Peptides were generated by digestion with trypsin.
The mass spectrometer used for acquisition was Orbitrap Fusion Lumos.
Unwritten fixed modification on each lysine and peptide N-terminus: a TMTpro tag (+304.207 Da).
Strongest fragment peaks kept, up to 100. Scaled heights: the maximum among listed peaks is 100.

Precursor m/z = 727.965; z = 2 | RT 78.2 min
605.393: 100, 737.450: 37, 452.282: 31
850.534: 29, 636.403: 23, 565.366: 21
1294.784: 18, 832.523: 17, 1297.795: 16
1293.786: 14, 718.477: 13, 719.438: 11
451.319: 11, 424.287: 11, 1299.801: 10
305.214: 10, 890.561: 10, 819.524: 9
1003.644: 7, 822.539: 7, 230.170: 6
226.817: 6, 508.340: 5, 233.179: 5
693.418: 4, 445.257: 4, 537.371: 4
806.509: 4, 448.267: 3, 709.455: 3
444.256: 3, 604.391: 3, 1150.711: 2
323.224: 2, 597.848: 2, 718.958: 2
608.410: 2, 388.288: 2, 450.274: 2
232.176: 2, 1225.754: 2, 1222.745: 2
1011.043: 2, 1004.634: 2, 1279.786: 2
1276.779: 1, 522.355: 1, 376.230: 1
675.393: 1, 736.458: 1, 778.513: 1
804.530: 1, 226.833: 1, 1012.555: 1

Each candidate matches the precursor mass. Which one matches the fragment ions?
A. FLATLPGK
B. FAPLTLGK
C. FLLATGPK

Selected: A, FLATLPGK. Matches (b and y ions) = 12 for A, 4 for B and 7 for C.

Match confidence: 99%
Labelled peaks:
- 305.214: cleaved tag
- 424.287: a1
- 451.319: y1
- 452.282: b1
- 508.340: y2
- 537.371: a2
- 565.366: b2
- 605.393: y3
- 608.410: a3
- 636.403: b3
- 709.455: a4
- 718.477: y4
- 718.958: precursor-H2O++
- 737.450: b4
- 819.524: y5
- 822.539: a5
- 832.523: b5-H2O
- 850.534: b5
- 890.561: y6
- 1003.644: y7